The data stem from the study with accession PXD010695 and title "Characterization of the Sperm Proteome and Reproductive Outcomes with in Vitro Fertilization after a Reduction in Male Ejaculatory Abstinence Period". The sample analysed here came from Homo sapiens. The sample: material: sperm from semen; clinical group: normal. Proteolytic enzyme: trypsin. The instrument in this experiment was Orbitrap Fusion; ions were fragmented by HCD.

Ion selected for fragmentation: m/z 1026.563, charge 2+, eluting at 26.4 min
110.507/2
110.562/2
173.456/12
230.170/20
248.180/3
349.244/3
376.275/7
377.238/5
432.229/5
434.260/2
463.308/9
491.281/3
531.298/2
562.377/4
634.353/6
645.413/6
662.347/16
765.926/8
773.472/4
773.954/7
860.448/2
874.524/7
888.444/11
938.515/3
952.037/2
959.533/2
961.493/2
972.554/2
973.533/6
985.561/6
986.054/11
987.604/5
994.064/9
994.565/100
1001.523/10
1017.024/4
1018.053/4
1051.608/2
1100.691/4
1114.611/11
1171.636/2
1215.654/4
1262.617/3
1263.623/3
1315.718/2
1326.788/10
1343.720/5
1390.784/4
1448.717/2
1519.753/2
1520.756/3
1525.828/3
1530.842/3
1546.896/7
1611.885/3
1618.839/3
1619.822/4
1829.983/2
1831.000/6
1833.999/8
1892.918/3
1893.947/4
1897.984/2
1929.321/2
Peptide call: [+229.1629]-FGGGNPELLTQM[+15.9949]VSK[+229.1629]
Chance of being right: 99%
Modifications: a TMT 6/10/11-plex tag on the N-terminus, oxidation on M12 and a TMT 6/10/11-plex tag on K15
Intensity explained: 67%
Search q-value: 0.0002
Neutral mass: 2051.111 Da
Order not shown by the fragments: G4-N5, P6-E7
Interpreted peaks: 230.17 = intact tag; 349.24 = a1; 376.28 = y1; 377.24 = b1; 434.26 = b2; 463.31 = y2; 491.28 = b3; 562.38 = y3; 634.35 = a5; 645.41 = y4-CH4SO; 662.35 = b5; 773.47 = y5-CH4SO; 860.45 = a7; 874.52 = y6-CH4SO; 888.44 = b7; 938.52 = y6; 973.53 = a8; 987.60 = y7-CH4SO; 994.57 = precursor-CH4SO++; 1001.52 = b8; 1018.05 = precursor-NH3++; 1051.61 = y7; 1100.69 = y8-CH4SO; 1114.61 = b9; 1215.65 = b10; 1315.72 = a11; 1326.79 = y10-CH4SO; 1343.72 = b11; 1390.78 = y10; 1525.83 = b13-CH4SO; 1611.89 = y14-CH4SO